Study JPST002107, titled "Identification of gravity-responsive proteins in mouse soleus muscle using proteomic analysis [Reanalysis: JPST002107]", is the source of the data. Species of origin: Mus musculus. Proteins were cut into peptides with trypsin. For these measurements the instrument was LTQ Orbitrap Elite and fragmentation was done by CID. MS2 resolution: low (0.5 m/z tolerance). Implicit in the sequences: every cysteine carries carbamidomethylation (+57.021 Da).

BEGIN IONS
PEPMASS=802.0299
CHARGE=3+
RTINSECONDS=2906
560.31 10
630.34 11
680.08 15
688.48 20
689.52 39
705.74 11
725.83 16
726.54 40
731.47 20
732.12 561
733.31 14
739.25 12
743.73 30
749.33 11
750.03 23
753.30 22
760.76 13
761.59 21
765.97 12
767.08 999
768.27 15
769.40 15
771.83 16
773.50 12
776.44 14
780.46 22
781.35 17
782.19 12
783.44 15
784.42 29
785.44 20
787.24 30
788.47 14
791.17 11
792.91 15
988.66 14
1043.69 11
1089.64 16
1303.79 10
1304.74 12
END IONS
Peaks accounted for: no ion series assigned
Matches: no peptide assigned